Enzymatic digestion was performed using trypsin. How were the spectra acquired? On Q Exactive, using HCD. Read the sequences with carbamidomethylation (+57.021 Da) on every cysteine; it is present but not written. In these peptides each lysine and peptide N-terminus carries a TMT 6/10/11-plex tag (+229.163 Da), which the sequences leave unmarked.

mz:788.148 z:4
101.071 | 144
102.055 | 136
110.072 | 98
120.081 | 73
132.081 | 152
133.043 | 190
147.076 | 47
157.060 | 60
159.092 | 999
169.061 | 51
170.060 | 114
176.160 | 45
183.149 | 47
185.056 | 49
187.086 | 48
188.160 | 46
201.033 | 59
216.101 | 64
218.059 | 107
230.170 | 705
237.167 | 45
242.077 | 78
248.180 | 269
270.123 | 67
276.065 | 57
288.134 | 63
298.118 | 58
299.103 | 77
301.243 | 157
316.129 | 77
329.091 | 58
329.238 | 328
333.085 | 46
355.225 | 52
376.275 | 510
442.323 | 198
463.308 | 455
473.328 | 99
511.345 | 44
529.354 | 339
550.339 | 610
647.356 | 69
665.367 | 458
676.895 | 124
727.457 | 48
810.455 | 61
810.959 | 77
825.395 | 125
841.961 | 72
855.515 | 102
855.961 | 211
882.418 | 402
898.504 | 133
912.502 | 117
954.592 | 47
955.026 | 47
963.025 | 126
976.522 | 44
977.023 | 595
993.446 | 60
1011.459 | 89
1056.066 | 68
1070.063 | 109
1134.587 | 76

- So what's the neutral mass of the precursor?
  Neutral mass: 3148.563 Da; formula: (m/z − 1.00728) × 4.

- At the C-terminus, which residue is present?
  The residue is lysine (K).

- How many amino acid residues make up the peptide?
  23 residues.

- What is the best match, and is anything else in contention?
  VLSPTQVQNRPTCIEWEGCDSSK, probability 99%

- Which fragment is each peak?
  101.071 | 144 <imm(Q)>
102.055 | 136 <imm(E)>
110.072 | 98 <?>
120.081 | 73 <?>
132.081 | 152 <?>
133.043 | 190 <imm(C(cam))>
147.076 | 47 <?>
157.060 | 60 <?>
159.092 | 999 <imm(W)>
169.061 | 51 <?>
170.060 | 114 <?>
176.160 | 45 <?>
183.149 | 47 <?>
185.056 | 49 <?>
187.086 | 48 <?>
188.160 | 46 <?>
201.033 | 59 <?>
216.101 | 64 <?>
218.059 | 107 <GC internal>
230.170 | 705 <cleaved tag>
237.167 | 45 <?>
242.077 | 78 <?>
248.180 | 269 <?>
270.123 | 67 <?>
276.065 | 57 <CD internal>
288.134 | 63 <EW-CO internal>
298.118 | 58 <EW-H2O internal>
299.103 | 77 <?>
301.243 | 157 <a1+>
316.129 | 77 <EW internal>
329.091 | 58 <?>
329.238 | 328 <b1+>
333.085 | 46 <GCD internal>
355.225 | 52 <?>
376.275 | 510 <y1+>
442.323 | 198 <b2+>
463.308 | 455 <y2+>
473.328 | 99 <?>
511.345 | 44 <b3-H2O+>
529.354 | 339 <b3+>
550.339 | 610 <y3+>
647.356 | 69 <y4-H2O+>
665.367 | 458 <y4+>
676.895 | 124 <b10++>
727.457 | 48 <b5+>
810.455 | 61 <?>
810.959 | 77 <?>
825.395 | 125 <y5+>
841.961 | 72 <?>
855.515 | 102 <b6+>
855.961 | 211 <b13++>
882.418 | 402 <y6+>
898.504 | 133 <?>
912.502 | 117 <b14++>
954.592 | 47 <?>
955.026 | 47 <?>
963.025 | 126 <?>
976.522 | 44 <?>
977.023 | 595 <b15++>
993.446 | 60 <y7-H2O+>
1011.459 | 89 <y7+>
1056.066 | 68 <?>
1070.063 | 109 <b16++>
1134.587 | 76 <b17++>